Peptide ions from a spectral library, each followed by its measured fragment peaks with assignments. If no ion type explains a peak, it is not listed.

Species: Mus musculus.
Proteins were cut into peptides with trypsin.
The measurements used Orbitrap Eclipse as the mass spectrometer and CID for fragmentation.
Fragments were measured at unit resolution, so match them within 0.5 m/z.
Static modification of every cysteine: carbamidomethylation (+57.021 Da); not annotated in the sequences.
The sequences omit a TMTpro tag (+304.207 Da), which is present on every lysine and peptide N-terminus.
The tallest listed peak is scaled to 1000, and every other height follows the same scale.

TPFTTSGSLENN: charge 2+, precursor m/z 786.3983
m/z 247.18 | relInt 250 | assignment y2
m/z 376.21 | relInt 319 | assignment y3
m/z 406.32 | relInt 772 | assignment b1
m/z 616.26 | relInt 216 | assignment y6-NH3
m/z 633.31 | relInt 342 | assignment y6
m/z 650.46 | relInt 367 | assignment b3
m/z 751.40 | relInt 314 | assignment b4
m/z 777.82 | relInt 565 | assignment precursor-H2O++
m/z 852.54 | relInt 323 | assignment b5
m/z 853.41 | relInt 128 | assignment b5 isotope
m/z 996.58 | relInt 389 | assignment b7
m/z 1083.60 | relInt 401 | assignment b8
m/z 1149.63 | relInt 240 | assignment y11-NH3
m/z 1166.69 | relInt 729 | assignment y11
m/z 1167.65 | relInt 130 | assignment y11 isotope
m/z 1196.68 | relInt 1000 | assignment b9
m/z 1325.80 | relInt 727 | assignment b10
Estimated confidence: 99%

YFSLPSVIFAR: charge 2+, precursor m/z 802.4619
m/z 376.33 | relInt 57 | assignment y3-NH3
m/z 440.41 | relInt 270 | assignment a1
m/z 468.28 | relInt 447 | assignment b1
m/z 615.61 | relInt 165 | assignment b2
m/z 684.53 | relInt 247 | assignment b3-H2O
m/z 702.41 | relInt 379 | assignment b3
m/z 787.49 | relInt 136 | assignment a4
m/z 789.43 | relInt 605 | assignment y7
m/z 815.41 | relInt 400 | assignment b4
m/z 902.55 | relInt 98 | assignment y8
m/z 981.66 | relInt 112 | assignment b6-H2O
m/z 989.29 | relInt 503 | assignment y9
m/z 990.34 | relInt 67 | assignment y9 isotope
m/z 1080.68 | relInt 58 | assignment b7-H2O
m/z 1098.60 | relInt 117 | assignment b7
m/z 1118.67 | relInt 67 | assignment y10-H2O
m/z 1136.76 | relInt 1000 | assignment y10
m/z 1137.79 | relInt 312 | assignment y10 isotope
m/z 1211.89 | relInt 196 | assignment b8
m/z 1429.63 | relInt 325 | assignment b10
Estimated confidence: 99%

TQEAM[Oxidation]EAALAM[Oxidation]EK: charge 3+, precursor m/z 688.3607
m/z 451.31 | relInt 996 | assignment y1
m/z 456.37 | relInt 171 | assignment y5++
m/z 527.47 | relInt 161 | assignment y7++
m/z 541.39 | relInt 282 | assignment b7++
m/z 576.93 | relInt 495 | assignment b8++
m/z 580.43 | relInt 419 | assignment y2
m/z 633.16 | relInt 727 | assignment b9++
m/z 665.35 | relInt 352 | assignment y9++
m/z 668.84 | relInt 1000 | assignment b10++
m/z 727.56 | relInt 231 | assignment y3
m/z 742.48 | relInt 168 | assignment b11++
m/z 798.36 | relInt 256 | assignment y4
m/z 806.71 | relInt 412 | assignment b12++
m/z 1152.61 | relInt 444 | assignment b8
m/z 1265.62 | relInt 222 | assignment b9
m/z 1266.73 | relInt 128 | assignment b9 isotope
Estimated confidence: 99%